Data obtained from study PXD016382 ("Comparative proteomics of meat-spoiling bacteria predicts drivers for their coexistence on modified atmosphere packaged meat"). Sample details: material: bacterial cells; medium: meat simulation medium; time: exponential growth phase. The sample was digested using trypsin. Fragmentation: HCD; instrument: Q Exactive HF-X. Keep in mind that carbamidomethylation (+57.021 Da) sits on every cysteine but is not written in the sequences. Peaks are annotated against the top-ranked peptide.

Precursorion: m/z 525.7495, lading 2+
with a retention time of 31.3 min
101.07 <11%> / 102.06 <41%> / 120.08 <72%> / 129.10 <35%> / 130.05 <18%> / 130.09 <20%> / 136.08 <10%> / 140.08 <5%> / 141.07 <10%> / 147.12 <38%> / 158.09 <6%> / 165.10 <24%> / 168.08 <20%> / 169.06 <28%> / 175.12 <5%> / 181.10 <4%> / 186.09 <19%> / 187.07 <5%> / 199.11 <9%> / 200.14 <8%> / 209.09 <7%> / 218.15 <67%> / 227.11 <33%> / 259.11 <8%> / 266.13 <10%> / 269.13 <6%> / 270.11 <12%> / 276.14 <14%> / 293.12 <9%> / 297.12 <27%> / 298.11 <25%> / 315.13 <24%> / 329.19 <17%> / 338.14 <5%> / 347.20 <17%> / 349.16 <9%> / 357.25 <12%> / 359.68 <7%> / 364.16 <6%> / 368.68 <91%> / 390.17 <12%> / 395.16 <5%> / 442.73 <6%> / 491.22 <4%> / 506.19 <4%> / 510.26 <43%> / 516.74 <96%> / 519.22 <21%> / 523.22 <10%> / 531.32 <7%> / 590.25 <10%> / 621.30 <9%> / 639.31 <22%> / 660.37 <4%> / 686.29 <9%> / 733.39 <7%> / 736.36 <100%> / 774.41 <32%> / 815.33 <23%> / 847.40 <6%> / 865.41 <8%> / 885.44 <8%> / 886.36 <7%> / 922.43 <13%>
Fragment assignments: 147.12 (y(1)); 218.15 (y(2)); 347.20 (y(3)); 510.26 (y(4)); 639.31 (y(5)); 736.36 (y(6)); 368.68 (y(6)++); 865.41 (y(7)); 922.43 (y(8)); 186.09 (b(2)); 315.13 (b(3)); 129.10 (y(1)-H2O); 130.09 (y(1)-NH3); 200.14 (y(2)-H2O); 329.19 (y(3)-H2O); 621.30 (y(5)-H2O); 359.68 (y(6)-H2O++); 847.40 (y(7)-H2O); 168.08 (b(2)-H2O); 169.06 (b(2)-NH3); 297.12 (b(3)-H2O); 298.11 (b(3)-NH3); 395.16 (b(4)-NH3); 523.22 (b(5)-H2O); 686.29 (b(6)-H2O); 815.33 (b(7)-H2O); 101.07 (a(1)); 158.09 (a(2)); 516.74 (prec-H2O++); 187.07 (int GE); 199.11 (int EP-CO); 209.09 (int EP-H2O); 227.11 (int EP); 293.12 (int EY); 364.16 (int YEA); 390.17 (int PEY); 519.22 (int EPEY); 590.25 (int PEYEA); 102.06 (Imm-E); 136.08 (Imm-Y)
Proposed sequence: QGEPEYEAK
Match confidence: 99%
Mods: none; Molecular formula: C45H67N11O18; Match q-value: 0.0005; Protein's organism: Brochothrix thermosphacta; Peptide ends: one end was not made by the enzyme; Order taken from the database: none